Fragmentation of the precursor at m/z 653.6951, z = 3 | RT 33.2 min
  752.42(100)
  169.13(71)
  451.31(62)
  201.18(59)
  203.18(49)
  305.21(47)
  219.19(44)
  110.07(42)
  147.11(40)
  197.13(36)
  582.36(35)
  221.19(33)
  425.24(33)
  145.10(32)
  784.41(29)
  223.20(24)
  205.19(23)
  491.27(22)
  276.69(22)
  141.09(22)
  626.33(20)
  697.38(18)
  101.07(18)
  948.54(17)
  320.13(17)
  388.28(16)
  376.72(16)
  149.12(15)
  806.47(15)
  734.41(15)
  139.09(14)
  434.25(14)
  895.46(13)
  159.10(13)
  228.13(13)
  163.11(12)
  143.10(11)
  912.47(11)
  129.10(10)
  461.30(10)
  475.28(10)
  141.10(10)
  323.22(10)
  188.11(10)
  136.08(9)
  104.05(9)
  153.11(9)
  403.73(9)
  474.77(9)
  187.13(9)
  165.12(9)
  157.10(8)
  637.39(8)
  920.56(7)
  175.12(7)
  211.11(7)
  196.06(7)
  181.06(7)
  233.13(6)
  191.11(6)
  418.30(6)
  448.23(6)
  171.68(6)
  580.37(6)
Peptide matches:
- K(+304.21)FGDPVVQSDMK(+304.21) - 90%
- (+304.21)-KFGDPVVQSDMK(+304.21) - 5%
The doubt is over which residue is modified.
Chemical formula: C73[13C]14H143N21[15N]2O25S
Monoisotopic mass: 1958.0757 Da
Precursor error: -6.2 ppm
Neutral mass: 1958.063 Da
Marked peaks (first sequence):
752.42  b4
451.31  y1
305.21  tag ion
582.36  y2
425.24  b5++
784.41  y4
697.38  y3
101.07  immonium Q
948.54  b6
376.72  b4++
734.41  b4-H2O
912.47  y5
104.05  immonium M
474.77  b6++
637.39  b3
448.23  y5-NH3++
580.37  b2

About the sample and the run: The specimen is from Capra hircus. Experimental condition: strain: Anhui white goat; material: ovary; itraq mix: prepubertal and pubertal ovaries. Enzyme used for proteolysis: trypsin. The experiment used Q Exactive HF as its mass spectrometer.